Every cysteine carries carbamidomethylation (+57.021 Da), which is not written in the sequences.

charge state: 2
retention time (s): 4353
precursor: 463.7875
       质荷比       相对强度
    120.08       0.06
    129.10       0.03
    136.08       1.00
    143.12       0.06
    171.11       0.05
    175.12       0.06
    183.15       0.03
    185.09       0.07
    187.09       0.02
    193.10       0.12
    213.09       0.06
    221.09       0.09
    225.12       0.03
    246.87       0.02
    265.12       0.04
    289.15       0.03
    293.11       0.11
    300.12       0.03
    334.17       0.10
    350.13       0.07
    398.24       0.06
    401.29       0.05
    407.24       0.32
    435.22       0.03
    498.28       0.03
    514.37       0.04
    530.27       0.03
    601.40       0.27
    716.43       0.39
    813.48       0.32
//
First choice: IPDSLLIR
Confidence: 0.99
Modified residues: none | Calculated monoisotopic mass: 925.5597 Da | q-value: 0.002 | Protein: Adenylate kinase 2, mitochondrial (AK2, P54819) | Location: 130-137 | Taxon: Homo sapiens | Order not shown by the fragments: none
Assigned peaks: 175.12: y1; 183.15: a2; 185.09: int(PD-CO); 213.09: int(PD); 300.12: int(PDS); 398.24: y7-H2O++; 401.29: y3; 407.24: y7++; 514.37: y4; 601.40: y5; 716.43: y6; 813.48: y7

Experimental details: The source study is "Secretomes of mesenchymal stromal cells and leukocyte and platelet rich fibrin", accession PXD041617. The material is from Homo sapiens. The proteins underwent trypsin digestion. The fragmentation method was HCD, and the measurements were made on LTQ Orbitrap Elite.